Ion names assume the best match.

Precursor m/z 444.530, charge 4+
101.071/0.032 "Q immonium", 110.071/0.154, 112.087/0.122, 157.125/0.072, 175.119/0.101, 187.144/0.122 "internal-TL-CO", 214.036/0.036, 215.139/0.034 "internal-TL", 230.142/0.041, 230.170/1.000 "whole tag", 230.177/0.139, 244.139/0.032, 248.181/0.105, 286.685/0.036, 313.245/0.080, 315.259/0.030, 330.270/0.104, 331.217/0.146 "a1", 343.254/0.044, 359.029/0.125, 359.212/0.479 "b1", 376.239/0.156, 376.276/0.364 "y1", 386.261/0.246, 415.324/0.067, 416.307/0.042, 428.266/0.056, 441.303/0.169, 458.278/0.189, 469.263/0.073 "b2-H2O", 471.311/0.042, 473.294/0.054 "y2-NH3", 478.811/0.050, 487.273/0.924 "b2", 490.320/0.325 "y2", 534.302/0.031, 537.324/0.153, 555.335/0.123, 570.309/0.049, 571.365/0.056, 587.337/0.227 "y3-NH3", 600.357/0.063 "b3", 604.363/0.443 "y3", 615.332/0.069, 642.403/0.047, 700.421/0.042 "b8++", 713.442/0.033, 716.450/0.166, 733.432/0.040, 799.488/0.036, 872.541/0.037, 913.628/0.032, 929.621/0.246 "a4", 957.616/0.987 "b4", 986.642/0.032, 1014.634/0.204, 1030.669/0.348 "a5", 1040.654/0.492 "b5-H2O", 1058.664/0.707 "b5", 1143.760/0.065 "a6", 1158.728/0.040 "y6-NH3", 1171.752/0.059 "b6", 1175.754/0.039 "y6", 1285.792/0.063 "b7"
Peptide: [TMT6plex]-EQIK[TMT6plex]TLNNK[TMT6plex]
Match confidence: firm, 99%
Modified residues: a TMT 6/10/11-plex tag on the N-terminus, a TMT 6/10/11-plex tag on K4 and a TMT 6/10/11-plex tag on K9; Calculated monoisotopic mass: 1774.0921 Da; Matched intensity: 69%; Backbone bonds with an ion: 8 of 8; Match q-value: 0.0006; Observed mass: 1774.091 Da; Order not fixed by the main ion series: none

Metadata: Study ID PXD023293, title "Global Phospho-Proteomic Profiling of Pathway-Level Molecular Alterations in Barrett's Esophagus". Species of origin: Homo sapiens. The sample: material: esophageal biopsy; multiplexed: Barrett's esophagus, paired adjacent normal and non-Barrett's control biopsies. Protease: trypsin. The instrument in this experiment was Q Exactive HF-X. Multiply charged fragments may be listed at their singly charged m/z, since the data were charge-deconvoluted.